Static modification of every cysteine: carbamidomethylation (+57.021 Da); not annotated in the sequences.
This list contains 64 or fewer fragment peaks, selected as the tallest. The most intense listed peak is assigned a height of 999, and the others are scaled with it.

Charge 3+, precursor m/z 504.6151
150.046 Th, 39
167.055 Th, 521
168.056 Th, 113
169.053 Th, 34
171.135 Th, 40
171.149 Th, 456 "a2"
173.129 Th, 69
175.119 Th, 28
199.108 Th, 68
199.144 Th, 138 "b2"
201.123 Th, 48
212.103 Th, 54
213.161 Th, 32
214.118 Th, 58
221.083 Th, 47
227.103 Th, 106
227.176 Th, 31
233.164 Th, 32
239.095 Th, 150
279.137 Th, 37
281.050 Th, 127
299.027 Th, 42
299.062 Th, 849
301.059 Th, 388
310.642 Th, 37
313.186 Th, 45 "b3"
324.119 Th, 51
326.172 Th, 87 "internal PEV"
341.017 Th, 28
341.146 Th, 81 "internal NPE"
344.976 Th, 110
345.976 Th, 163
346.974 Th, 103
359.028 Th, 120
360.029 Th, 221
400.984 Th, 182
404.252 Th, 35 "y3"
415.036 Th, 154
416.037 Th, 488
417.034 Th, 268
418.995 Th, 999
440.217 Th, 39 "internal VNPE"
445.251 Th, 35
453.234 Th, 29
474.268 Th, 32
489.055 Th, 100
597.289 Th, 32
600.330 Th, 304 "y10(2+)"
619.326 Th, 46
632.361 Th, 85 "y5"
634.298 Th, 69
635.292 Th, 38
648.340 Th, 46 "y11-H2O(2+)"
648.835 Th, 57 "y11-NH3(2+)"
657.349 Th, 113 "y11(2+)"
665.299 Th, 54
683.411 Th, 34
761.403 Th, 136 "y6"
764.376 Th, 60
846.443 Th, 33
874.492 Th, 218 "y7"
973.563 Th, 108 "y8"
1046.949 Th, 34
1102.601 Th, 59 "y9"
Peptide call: VVNPEVIEEVKEK, 0.99
Elemental formula: C67H114N16O23; Calculated mass: 1510.8243 Da; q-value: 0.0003; Protein: Pyruvate carboxylase c-terminal domain (pycA, O67484); Position in protein: 2-14; Protein's organism: Aquifex aeolicus

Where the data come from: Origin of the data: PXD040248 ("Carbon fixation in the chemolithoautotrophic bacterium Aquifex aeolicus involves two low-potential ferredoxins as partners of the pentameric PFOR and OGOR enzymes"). Derived from Aquifex aeolicus. Experimental condition: strain: VF5; material: cells; medium: SME mineral medium with H2/CO2 and thiosulfate; time: late exponential phase; extract: soluble fraction. The digesting enzyme was trypsin. Spectra were acquired by HCD fragmentation; the instrument was Q Exactive.